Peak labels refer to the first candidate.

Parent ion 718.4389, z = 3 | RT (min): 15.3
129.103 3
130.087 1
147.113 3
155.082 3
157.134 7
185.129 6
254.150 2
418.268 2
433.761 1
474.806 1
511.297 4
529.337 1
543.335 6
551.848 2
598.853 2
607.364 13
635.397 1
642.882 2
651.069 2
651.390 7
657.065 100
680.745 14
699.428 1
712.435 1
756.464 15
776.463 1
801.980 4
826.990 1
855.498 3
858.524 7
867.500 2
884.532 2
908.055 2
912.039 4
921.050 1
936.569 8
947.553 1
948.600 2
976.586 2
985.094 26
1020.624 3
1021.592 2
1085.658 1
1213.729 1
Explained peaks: y1 +K at 147.113 | y4 +TGL at 418.268 | y7 +PLQ at 756.464 | y8 +Q at 884.532 | y9 +H at 1021.592 | y9++ at 511.297 | y14++ at 801.980 | y15++ +I at 858.524 | y16++ +V at 908.055 | y17++ +G at 936.569 | y18++ +P at 985.094 | y18+++ at 657.065 | y19++ +A at 1020.624 | y19+++ at 680.745 | b2 +IA at 185.129 | b12++ at 635.397 | b13++ +Q at 699.428 | b18++ at 947.553 | y1-H2O at 129.103 | y1-NH3 at 130.087 | y8-NH3 at 867.500 | y8-H2O++ at 433.761 | y18-NH3++ at 976.586 | a2 at 157.134 | p-H2O+++ at 712.435 | int. PGV at 254.150
Shortlist:
1. IAPGVITRKPVHQPLQTGLK 0.99
Explained intensity: 81% | Bonds covered: 12 of 19 | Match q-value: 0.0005 | Residues whose order the peaks leave open: T7-V11, P14-Q16, T17-G18

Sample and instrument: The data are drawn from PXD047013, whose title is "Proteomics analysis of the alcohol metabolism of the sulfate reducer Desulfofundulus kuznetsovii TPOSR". The biological material was derived from Desulfofundulus sp. TPOSR. Recorded for this sample: strain: TPOSR (DSM 110707); genome: GCF_011393055.1; material: cells; treatment: methanol (20 mM) as electron donor; time: mid-exponential phase. The protease used was trypsin. Acquisition: HCD on Orbitrap Exploris 480.